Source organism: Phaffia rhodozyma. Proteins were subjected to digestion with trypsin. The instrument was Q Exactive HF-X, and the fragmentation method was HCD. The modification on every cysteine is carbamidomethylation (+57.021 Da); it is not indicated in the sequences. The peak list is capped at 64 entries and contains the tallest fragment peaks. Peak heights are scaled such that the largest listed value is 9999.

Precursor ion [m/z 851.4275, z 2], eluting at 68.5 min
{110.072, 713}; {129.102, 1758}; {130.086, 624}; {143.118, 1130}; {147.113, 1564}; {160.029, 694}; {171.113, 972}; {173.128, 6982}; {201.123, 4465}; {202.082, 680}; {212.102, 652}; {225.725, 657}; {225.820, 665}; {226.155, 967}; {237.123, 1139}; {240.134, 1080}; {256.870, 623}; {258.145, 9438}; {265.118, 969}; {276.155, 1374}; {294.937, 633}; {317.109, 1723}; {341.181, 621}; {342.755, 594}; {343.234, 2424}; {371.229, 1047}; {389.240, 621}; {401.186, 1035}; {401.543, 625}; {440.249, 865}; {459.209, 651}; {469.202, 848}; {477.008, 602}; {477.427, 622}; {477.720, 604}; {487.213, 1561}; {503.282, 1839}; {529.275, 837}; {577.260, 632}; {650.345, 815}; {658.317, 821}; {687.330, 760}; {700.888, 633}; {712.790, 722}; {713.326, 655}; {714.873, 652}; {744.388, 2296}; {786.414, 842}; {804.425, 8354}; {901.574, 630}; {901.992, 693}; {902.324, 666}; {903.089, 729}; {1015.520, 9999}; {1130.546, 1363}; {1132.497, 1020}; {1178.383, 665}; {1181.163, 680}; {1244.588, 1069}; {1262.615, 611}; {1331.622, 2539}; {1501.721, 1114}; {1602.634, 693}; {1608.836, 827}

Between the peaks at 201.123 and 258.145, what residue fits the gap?
The spacing comes out at 57.022. That corresponds to glycine (G), residue mass 57.021.

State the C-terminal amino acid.
That is lysine (K).

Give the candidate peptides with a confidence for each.
TVGLSNDPNPGFNIEK
Confidence: very high, 99%

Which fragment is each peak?
y1 147.113
y2 276.155
y3 389.240
y4 503.282
y5 650.345
y7 804.425
y9 1015.520
y10 1130.546
y11 1244.588
y12 1331.622
y14 1501.721
b2 201.123
b3 258.145
b4 371.229
b7 687.330
y1-H2O 129.102
y1-NH3 130.086
y7-H2O 786.414
b3-H2O 240.134
b5-H2O 440.249
a2 173.128
a4 343.234
GL-CO internal 143.118
GL internal 171.113
SN internal 202.082
PN internal 212.102
SND internal 317.109
PGFNI internal 529.275
PGFNIE internal 658.317

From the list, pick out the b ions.
b2, b3, b4 and b7.

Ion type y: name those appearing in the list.
y1, y2, y3, y4, y5, y7, y9, y10, y11, y12 and y14.